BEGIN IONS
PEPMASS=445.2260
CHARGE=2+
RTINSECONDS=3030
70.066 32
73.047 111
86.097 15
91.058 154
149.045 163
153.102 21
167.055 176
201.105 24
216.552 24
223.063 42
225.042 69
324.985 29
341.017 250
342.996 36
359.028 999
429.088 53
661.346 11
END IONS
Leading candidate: PMGSPVSSK
Certainty: uncertain, 60%
Other possibilities: none in contention
Measured neutral mass: 888.437 Da
Ions assigned: P immonium (70.07); a(2) (201.11); y(7) (661.35)

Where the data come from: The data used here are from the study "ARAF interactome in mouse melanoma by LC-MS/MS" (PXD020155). Organism: Mus musculus. Recorded for this sample: strain: NRAS-mutated mouse melanoma cells; material: cultured melanoma cells; medium: HAM F-12 with 10% fetal bovine serum; extract: anti-ARAF immunoprecipitation, on-bead tryptic digest. Protease used: trypsin. Instrument: Q Exactive HF-X (fragmentation by HCD).